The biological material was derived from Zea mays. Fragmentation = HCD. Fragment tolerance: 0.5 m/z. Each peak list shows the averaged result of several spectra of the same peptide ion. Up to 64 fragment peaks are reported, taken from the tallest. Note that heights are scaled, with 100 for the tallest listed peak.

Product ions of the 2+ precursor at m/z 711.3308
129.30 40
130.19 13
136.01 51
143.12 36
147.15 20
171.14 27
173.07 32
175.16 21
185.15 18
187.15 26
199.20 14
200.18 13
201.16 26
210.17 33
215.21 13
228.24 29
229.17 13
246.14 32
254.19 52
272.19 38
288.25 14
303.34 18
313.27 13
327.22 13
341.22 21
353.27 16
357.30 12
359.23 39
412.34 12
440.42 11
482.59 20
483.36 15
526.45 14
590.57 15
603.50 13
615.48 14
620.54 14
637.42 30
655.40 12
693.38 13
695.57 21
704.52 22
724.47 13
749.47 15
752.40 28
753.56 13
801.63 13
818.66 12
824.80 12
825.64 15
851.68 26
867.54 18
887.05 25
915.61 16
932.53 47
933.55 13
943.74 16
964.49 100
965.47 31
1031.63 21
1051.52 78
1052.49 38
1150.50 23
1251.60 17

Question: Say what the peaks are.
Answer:
y8	964.49
y9	1051.52
b3-H2O or y2-H2O	254.19
imm(Y)	136.01
y3	359.23
y2 or b3	272.19
y9 13C	1052.49
a2	143.12
y8 13C	965.47
y5	637.42
y6	752.40
b2	171.14
y10 or b11	1150.50
y3-H2O	341.22
y1	175.16
y11	1251.60
b4-H2O	353.27
y9^2	526.45
y6 13C	753.56

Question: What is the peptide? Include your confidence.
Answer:
  GITVSPDDYDSPR (high)

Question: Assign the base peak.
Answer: For m/z 964.49, the assignment is y8: the last 8 residues (PDDYDSPR), charge 1+.

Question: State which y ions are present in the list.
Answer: y1, y3, y5, y6, y8, y9 and y11.